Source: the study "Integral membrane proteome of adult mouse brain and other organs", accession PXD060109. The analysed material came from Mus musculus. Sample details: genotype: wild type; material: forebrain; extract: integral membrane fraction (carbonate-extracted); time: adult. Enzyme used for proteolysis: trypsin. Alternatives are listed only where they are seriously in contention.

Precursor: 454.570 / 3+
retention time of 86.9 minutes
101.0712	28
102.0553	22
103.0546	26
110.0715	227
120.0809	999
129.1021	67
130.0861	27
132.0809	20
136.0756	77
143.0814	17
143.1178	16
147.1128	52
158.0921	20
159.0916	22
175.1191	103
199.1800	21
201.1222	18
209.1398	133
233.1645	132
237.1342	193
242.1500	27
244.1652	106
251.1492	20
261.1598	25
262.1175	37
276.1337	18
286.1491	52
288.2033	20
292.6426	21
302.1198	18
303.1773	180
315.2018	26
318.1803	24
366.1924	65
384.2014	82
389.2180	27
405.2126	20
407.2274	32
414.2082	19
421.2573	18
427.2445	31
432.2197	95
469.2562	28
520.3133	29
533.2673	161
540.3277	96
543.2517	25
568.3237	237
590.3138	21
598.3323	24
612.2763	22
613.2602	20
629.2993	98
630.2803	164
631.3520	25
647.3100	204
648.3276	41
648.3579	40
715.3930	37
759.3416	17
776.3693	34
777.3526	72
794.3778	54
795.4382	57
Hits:
1. HVFAIFNTEQR: 50%
2. HVFALFNTEQR: 50%
I/L variants: identical fragment masses.
Fragment annotation (first sequence): 101.07 = immonium Q | 102.06 = immonium E | 110.07 = immonium H | 120.08 = immonium F | 158.09 = y1-NH3 | 175.12 = y1 | 209.14 = a2 | 233.16 = int. IF-CO | 237.13 = b2 | 261.16 = int. IF | 262.12 = int. FN | 286.15 = y2-NH3 | 303.18 = y2 | 318.18 = int. VFA | 366.19 = b3-H2O | 384.20 = b3 | 414.21 = y3-H2O | 432.22 = y3 | 533.27 = y4 | 540.33 = a5 | 568.32 = b5 | 629.30 = y5-H2O | 630.28 = y5-NH3 | 647.31 = y5 | 715.39 = b6 | 776.37 = y6-H2O | 777.35 = y6-NH3 | 794.38 = y6